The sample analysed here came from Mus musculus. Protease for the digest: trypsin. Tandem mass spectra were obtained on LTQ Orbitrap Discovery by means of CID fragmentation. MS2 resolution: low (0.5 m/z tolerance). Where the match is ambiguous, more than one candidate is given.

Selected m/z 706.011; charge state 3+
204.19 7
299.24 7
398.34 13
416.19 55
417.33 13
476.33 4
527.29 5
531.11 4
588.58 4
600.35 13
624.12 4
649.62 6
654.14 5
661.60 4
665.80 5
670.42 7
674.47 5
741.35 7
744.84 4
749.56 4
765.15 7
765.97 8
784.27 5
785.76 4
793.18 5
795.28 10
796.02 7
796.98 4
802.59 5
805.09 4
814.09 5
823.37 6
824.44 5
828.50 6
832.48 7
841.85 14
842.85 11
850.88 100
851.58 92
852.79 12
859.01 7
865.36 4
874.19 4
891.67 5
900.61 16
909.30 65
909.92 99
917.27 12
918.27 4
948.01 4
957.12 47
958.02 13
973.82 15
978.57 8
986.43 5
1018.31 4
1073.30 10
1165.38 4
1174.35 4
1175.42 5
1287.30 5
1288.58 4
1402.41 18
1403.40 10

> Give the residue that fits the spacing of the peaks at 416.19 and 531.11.
Spacing 114.92 -> aspartate (D), residue mass 115.03.

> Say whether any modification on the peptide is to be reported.
Yes, the following: carbamidomethylation on the N-terminus.

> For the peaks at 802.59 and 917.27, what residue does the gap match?
A residue mass of 115.03, that of aspartate (D), matches the observed gap of 114.68.

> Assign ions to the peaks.
204.19 -> y2; 416.19 -> y4; 531.11 -> y5; 823.37 -> y7; 476.33 -> y8²⁺; 744.84 -> y13²⁺; 795.28 -> y14²⁺; 909.30 -> y16²⁺; 973.82 -> y17²⁺; 299.24 -> b2; 527.29 -> b4; 802.59 -> b7; 917.27 -> b8; 1018.31 -> b9; 1165.38 -> b10; 850.88 -> b14²⁺; 957.12 -> b16²⁺; 398.34 -> y4-H2O; 841.85 -> b14-H2O²⁺; 900.61 -> y16-H2O²⁺ or b8-NH3; 417.33 -> y4 13C; 918.27 -> b8 13C

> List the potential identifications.
(cam)-LKDLTSSDTFKEYDPDGK, fairly confident

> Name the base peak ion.
The ion at m/z 850.88 is b14²⁺, corresponding to the first 14 residues (LKDLTSSDTFKEYD), charge 2+.

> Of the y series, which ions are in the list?
y2, y4, y5, y7, y8, y13, y14, y16 and y17.

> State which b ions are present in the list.
b2, b4, b7, b8, b9, b10, b14 and b16.